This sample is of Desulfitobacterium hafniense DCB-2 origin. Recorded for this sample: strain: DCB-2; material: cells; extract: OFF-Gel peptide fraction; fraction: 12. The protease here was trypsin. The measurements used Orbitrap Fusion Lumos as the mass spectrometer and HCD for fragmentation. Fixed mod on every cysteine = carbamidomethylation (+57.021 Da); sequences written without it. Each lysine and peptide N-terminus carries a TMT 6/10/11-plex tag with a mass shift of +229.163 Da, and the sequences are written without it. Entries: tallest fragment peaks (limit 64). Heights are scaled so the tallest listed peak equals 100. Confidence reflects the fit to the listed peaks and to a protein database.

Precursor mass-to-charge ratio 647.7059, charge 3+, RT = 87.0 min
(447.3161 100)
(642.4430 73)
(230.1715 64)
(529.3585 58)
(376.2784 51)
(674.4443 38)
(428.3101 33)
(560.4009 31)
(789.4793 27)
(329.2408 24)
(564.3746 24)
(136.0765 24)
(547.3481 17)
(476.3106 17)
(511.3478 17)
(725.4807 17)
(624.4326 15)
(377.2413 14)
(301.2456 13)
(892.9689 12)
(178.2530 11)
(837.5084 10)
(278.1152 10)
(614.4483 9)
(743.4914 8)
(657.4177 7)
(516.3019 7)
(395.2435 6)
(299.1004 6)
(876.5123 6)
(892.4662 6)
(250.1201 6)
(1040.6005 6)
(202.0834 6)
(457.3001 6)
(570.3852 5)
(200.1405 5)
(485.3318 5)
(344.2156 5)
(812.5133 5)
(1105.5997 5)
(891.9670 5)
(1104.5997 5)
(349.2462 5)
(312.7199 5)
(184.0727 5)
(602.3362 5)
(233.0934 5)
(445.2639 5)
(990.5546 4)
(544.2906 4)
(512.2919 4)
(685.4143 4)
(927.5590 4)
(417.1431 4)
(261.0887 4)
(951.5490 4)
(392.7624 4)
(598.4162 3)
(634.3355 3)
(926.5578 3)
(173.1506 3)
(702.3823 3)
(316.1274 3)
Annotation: [(447.32, "y2"), (642.44, "b4"), (230.17, "tag ion"), (529.36, "b3"), (376.28, "y1"), (674.44, "y4"), (428.31, "b2"), (560.40, "y3"), (789.48, "b5"), (329.24, "b1"), (136.08, "imm. Y"), (511.35, "b3-H2O"), (725.48, "b5-CH4SO"), (624.43, "b4-H2O"), (301.25, "a1"), (837.51, "y5"), (278.12, "internal-NY"), (614.45, "a4"), (657.42, "y4-NH3"), (876.51, "b6"), (250.12, "internal-NY-CO"), (1040.60, "b8-CH4SO"), (202.08, "internal-SN"), (812.51, "b6-CH4SO"), (1105.60, "b8 M+1"), (1104.60, "b8"), (184.07, "internal-SN-H2O"), (990.55, "b7"), (927.56, "b7-CH4SO M+1"), (951.55, "y6"), (926.56, "b7-CH4SO"), (316.13, "internal-SNN")]
Top candidate: VVTLM(ox)SNNYNIAK
Reliability: 0.99
PTMs: oxidation on M5; Molecular formula: C80[13C]8H147N19[15N]2O25S; Calculated monoisotopic mass: 1940.0807 Da; Precursor mass error: +7.8 ppm; Intensity explained: 76%; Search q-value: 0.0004; From protein: Alanine dehydrogenase (Dhaf_2068, B8FRW7); Protein positions: 215-227; Precursor neutral mass: 1940.096 Da